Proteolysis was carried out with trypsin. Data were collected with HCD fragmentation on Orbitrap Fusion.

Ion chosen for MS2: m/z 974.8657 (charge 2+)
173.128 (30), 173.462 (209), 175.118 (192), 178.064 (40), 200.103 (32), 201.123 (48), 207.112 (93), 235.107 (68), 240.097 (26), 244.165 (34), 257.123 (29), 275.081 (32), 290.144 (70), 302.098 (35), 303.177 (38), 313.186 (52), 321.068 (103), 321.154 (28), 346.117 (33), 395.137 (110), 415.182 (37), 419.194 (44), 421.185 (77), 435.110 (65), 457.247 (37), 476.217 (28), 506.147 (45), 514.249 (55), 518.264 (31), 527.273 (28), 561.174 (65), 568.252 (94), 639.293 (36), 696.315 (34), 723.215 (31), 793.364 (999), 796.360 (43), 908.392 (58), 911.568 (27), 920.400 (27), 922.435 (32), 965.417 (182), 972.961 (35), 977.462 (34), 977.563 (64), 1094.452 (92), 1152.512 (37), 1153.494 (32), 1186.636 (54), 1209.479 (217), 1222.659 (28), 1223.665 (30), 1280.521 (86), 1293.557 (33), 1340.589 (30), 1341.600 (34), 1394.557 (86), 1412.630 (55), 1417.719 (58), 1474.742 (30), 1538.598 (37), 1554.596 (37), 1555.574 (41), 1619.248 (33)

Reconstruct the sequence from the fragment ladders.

Precursor (2+) at m/z 974.8657: neutral mass 1947.717 Da.

y series, C-terminal end first, starting from the mass of water plus a proton (19.018):
y1 175.118: +156.100 = R
y2 290.144: +115.026 = D
y3 421.185: +131.041 = M
y4 568.252: +147.067 = F
y5 639.293: +71.041 = A
y6 696.315: +57.022 = G
y7 793.364: +97.049 = P
y8 908.392: +115.028 = D
y9 965.417: +57.025 = G
y10 1094.452: +129.035 = E
y11 1209.479: +115.027 = D
y12 1280.521: +71.042 = A
y13 1394.557: +114.036 = N
y14 1554.596: +160.039 = C(+57.02)
From the final y ion to the whole peptide (MH+): 394.13 = a stretch of undetermined residues

The b ladder begins at 1.007 (a proton) and is read from the N-terminus:
b2 235.107: +234.100 = a gap, perhaps A + Y, or F + S, or H + P
b3 395.137: +160.030 = C(+57.02)

From these steps alone: (234.100 Da)C(cam)C(cam)NADEGDPGAFMDR.

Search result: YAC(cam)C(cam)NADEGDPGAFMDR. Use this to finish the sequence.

234.100 = YA (calculated 234.100)
Total: 1947.719 Da calculated, 1947.717 Da from the precursor.

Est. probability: 99%
Ion assignments: 175.118 y1, 207.112 a2, 235.107 b2, 275.081 int(C(cam)N), 290.144 y2, 302.098 int(DEG), 321.068 int(C(cam)C(cam)), 346.117 int(C(cam)NA), 395.137 b3, 421.185 y3, 435.110 int(C(cam)C(cam)N), 506.147 int(AC(cam)C(cam)N), 568.252 y4, 639.293 y5, 696.315 y6, 723.215 b6-NH3, 793.364 y7, 908.392 y8, 965.417 y9, 1094.452 y10, 1209.479 y11, 1280.521 y12, 1394.557 y13, 1554.596 y14